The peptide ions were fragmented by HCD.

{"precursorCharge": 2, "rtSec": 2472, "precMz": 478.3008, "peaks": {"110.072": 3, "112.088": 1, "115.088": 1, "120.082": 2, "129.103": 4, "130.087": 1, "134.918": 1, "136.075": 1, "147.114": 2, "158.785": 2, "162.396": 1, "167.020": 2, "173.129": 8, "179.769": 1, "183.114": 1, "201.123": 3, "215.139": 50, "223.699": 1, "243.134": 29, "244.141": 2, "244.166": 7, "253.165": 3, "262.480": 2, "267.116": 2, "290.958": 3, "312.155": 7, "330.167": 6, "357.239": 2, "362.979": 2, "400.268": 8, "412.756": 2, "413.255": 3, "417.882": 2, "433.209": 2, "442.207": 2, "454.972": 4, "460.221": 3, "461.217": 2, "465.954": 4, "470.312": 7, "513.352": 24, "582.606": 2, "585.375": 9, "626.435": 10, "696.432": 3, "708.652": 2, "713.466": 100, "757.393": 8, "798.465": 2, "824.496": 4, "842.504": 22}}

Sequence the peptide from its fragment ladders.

For precursor m/z 478.3008 and charge 2+: neutral mass 954.587 Da.

From a start of water plus a proton (19.018), the y ions read from the C-terminal end:
y1 147.114: +128.096 = K
y2 244.166: +97.052 = P
y3 400.268: +156.102 = R
y4 513.352: +113.084 = L/I
y5 626.435: +113.083 = L/I
y6 713.466: +87.031 = S
y7 842.504: +129.038 = E
Mass difference, last y ion to MH+: 113.09 = L/I

Reading from the N-terminal end, the b series starts at a proton (1.007):
b2 243.134: +242.127 = a mass that would fit E + L/I, or K + N
b3 330.167: +87.033 = S

The spectrum matches LESIIRPK, whose calculated mass is 954.586 Da. Telling L from I takes more than these masses.

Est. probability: 99%
Fragment matches: 112.088 (Imm-R-NH3); 129.103 (y1-H2O); 130.087 (y1-NH3); 147.114 (y1); 173.129 (int SI-CO); 183.114 (int SI-H2O); 201.123 (int SI); 215.139 (a2); 243.134 (b2); 244.166 (y2); 312.155 (b3-H2O); 330.167 (b3); 357.239 (y6++); 400.268 (y3); 412.756 (y7-H2O++); 470.312 (int SIIR); 513.352 (y4); 626.435 (y5); 713.466 (y6); 824.496 (y7-H2O); 842.504 (y7)